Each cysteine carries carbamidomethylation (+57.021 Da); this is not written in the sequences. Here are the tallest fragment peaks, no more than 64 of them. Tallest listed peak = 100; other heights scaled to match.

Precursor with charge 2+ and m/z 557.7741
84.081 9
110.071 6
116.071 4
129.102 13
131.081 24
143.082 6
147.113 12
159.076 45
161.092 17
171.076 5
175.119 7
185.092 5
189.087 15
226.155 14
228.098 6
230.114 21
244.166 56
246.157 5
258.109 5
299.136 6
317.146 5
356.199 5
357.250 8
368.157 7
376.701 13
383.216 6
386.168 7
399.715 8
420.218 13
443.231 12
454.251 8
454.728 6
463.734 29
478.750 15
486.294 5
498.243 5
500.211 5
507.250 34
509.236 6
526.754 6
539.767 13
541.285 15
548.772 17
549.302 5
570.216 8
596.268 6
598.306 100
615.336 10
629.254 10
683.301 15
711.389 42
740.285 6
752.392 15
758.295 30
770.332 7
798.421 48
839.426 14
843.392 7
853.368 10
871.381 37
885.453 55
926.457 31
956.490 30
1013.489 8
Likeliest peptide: TSSSHEELPK
Conf.: high, 99%
Modified residues: none | Precursor error: +3.1 ppm | Backbone bonds with an ion: 9 of 9 | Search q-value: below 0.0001 | Neutral mass: 1113.534 Da | Stretches of unproven order: none
Annotated peaks:
84.081 9 immonium K-NH3
110.071 6 immonium H
116.071 4 none
129.102 13 y1-H2O
131.081 24 none
143.082 6 none
147.113 12 y1
159.076 45 none
161.092 17 a2
171.076 5 b2-H2O
175.119 7 none
185.092 5 none
189.087 15 b2
226.155 14 y2-H2O
228.098 6 none
230.114 21 none
244.166 56 y2
246.157 5 none
258.109 5 b3-H2O
299.136 6 none
317.146 5 none
356.199 5 none
357.250 8 y3
368.157 7 none
376.701 13 y6++
383.216 6 none
386.168 7 none
399.715 8 none
420.218 13 y7++
443.231 12 none
454.251 8 none
454.728 6 y8-H2O++
463.734 29 y8++
478.750 15 none
486.294 5 y4
498.243 5 y9-H2O++
500.211 5 b5
507.250 34 y9++
509.236 6 int HEEL
526.754 6 none
539.767 13 none
541.285 15 none
548.772 17 p-H2O++
549.302 5 none
570.216 8 none
596.268 6 none
598.306 100 y5-NH3
615.336 10 y5
629.254 10 b6
683.301 15 none
711.389 42 none
740.285 6 b7-H2O
752.392 15 y6
758.295 30 b7
770.332 7 none
798.421 48 none
839.426 14 y7
843.392 7 a8
853.368 10 b8-H2O
871.381 37 b8
885.453 55 none
926.457 31 y8
956.490 30 none
1013.489 8 y9
Likely co-fragmented peptide: SAASSLGSAHAR, 2+, precursor 557.78. Ions: b2 159.08, y1 175.12, b3 230.11, y2 246.16, b4 317.15, y3 383.22, y4 454.25, y5 541.29, y7 711.39, y8 798.42, y9 885.45, y10 956.49

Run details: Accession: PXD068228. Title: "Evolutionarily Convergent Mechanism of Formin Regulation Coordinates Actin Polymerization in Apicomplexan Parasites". This sample is of Toxoplasma gondii ME49 origin. Sample conditions: strain: ME49; extract: in-gel tryptic digest. Proteins were cut into peptides with trypsin. The experiment used Orbitrap Eclipse as its mass spectrometer.